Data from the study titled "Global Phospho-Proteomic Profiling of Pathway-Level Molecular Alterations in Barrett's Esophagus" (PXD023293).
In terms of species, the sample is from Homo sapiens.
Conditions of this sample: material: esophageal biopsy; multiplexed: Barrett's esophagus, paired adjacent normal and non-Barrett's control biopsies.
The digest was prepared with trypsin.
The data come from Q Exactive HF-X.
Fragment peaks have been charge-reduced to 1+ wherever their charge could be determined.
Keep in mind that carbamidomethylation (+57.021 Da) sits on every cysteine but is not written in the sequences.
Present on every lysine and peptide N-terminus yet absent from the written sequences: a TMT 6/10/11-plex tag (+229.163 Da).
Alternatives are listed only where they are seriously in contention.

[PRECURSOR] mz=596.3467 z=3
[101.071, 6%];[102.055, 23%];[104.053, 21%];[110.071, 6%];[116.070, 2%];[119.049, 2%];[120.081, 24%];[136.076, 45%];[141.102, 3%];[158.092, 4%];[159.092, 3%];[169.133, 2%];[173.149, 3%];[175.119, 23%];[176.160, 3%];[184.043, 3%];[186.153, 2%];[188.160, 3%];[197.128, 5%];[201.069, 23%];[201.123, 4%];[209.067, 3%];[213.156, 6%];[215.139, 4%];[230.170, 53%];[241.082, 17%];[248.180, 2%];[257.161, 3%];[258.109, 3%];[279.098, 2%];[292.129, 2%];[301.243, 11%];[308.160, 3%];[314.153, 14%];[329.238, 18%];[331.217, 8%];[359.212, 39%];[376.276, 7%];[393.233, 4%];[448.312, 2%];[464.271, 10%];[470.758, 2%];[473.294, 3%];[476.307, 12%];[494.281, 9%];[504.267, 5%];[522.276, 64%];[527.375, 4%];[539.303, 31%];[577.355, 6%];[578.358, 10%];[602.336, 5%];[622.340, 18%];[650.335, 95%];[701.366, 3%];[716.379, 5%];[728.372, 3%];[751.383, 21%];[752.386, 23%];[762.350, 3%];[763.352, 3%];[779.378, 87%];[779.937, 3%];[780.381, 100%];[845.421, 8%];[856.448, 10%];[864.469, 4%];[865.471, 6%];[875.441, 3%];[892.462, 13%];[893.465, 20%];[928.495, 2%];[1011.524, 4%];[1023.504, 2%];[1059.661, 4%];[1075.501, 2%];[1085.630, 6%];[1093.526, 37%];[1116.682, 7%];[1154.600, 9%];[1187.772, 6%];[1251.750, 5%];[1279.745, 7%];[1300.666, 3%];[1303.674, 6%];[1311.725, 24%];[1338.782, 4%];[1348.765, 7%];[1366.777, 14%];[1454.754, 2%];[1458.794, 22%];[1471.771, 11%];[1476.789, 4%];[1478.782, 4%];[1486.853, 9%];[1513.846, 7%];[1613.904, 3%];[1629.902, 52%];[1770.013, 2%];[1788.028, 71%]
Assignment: VFPEKGYSFVR
Chance of being right: 99%
Also possible: nothing close
Formula: C80[13C]8H133N17[15N]2O20
Bonds covered: 9 of 10
Fragment annotation: 102.055 immonium E | 120.081 immonium F | 136.076 immonium Y | 158.092 y1-NH3+ | 175.119 y1+ | 230.170 cleaved tag | 257.161 y2-NH3+ | 301.243 a1+ | 329.238 b1+ | 448.312 a2+ | 476.307 b2+ | 728.372 y6+ | 1059.661 b5+ | 1085.630 y7+ | 1116.682 b6+ | 1251.750 a7+ | 1279.745 b7+ | 1311.725 y9+ | 1338.782 a8+ | 1348.765 b8-H2O+ | 1366.777 b8+ | 1458.794 y10+ | 1513.846 b9+